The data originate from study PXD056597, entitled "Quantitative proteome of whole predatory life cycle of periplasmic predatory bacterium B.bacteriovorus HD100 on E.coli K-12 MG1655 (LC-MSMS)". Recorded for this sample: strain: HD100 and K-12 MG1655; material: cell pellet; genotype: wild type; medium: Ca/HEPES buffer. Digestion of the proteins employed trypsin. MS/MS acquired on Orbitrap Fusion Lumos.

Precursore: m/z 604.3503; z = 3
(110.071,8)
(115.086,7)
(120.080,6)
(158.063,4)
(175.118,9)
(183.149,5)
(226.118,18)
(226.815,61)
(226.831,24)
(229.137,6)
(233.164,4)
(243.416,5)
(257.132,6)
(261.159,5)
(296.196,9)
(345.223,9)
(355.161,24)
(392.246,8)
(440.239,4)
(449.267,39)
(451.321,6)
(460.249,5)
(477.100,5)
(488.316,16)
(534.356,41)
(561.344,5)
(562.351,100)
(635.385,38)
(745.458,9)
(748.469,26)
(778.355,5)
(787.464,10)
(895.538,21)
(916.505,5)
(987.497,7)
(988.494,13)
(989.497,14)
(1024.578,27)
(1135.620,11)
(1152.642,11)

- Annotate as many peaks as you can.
  m/z 120.080: immonium F
m/z 175.118: y1+
m/z 226.118: internal PQ
m/z 233.164: internal FI-CO
m/z 261.159: internal FI
m/z 355.161: internal PQE
m/z 392.246: b1+
m/z 449.267: b2+
m/z 488.316: y4+
m/z 534.356: a3+
m/z 562.351: b3+
m/z 635.385: y5+
m/z 748.469: y6+
m/z 787.464: b5+
m/z 895.538: y7+
m/z 916.505: b6+
m/z 1024.578: y8+
m/z 1135.620: y9-NH3+
m/z 1152.642: y9+

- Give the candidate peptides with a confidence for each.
  (+304.21)-SGIPQEFIFSIIR - 99%

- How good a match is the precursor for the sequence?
  We calculate m/z 604.3511, so the error is -1.3 ppm.